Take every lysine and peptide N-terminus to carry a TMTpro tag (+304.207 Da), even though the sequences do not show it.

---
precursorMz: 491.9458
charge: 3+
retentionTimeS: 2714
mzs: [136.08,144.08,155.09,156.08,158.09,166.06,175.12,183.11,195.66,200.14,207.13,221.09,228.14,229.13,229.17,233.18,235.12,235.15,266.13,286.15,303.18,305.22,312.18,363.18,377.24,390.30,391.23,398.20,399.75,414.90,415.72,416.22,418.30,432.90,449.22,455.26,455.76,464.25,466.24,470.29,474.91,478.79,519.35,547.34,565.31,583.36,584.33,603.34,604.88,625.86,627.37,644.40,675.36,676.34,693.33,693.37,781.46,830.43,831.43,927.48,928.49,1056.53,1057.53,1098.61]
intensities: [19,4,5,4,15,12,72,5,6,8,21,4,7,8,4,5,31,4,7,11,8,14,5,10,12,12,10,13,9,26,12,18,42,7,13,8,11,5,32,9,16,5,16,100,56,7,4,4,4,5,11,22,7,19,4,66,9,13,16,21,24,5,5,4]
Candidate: LEPHQVYGAR
Reliability: high
Mods: only the fixed ones; Elemental formula: C60[13C]7H105N17[15N]2O18; Monoisotopic mass: 1472.8061 Da; Mass error: +6.4 ppm; Share of listed intensity explained: 75%; Backbone bonds with an ion: 8 of 9; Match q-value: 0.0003; Protein: Rho GTPase-activating protein 32 (Arhgap32, Q811P8); Location: 1517-1526; Observed mass: 1472.816 Da
Ion assignments: [(136.08, "immonium Y"), (158.09, "y1-NH3"), (175.12, "y1"), (200.14, "internal QV-CO"), (207.13, "internal PH-CO"), (221.09, "internal YG"), (228.14, "internal QV"), (229.13, "y2-NH3"), (235.12, "internal PH"), (266.13, "internal HQ"), (286.15, "y3-NH3"), (303.18, "y3"), (305.22, "whole tag"), (363.18, "internal PHQ"), (390.30, "a1"), (391.23, "b4(2+)"), (415.72, "y7(2+)"), (418.30, "b1"), (449.22, "y4-NH3"), (455.26, "b5(2+)"), (464.25, "y8(2+)"), (466.24, "y4"), (519.35, "a2"), (547.34, "b2"), (565.31, "y5"), (644.40, "b3"), (676.34, "y6-NH3"), (693.37, "y6"), (781.46, "b4"), (830.43, "y7"), (927.48, "y8"), (928.49, "y8 13C"), (1056.53, "y9"), (1057.53, "y9 13C")]

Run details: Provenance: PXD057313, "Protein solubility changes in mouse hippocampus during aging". This sample is of Mus musculus origin. Experimental condition: run type: fraction series; material: hippocampus; fraction: 40. Cleaved with trypsin. Note that the data were acquired on Orbitrap Exploris 480 with HCD fragmentation.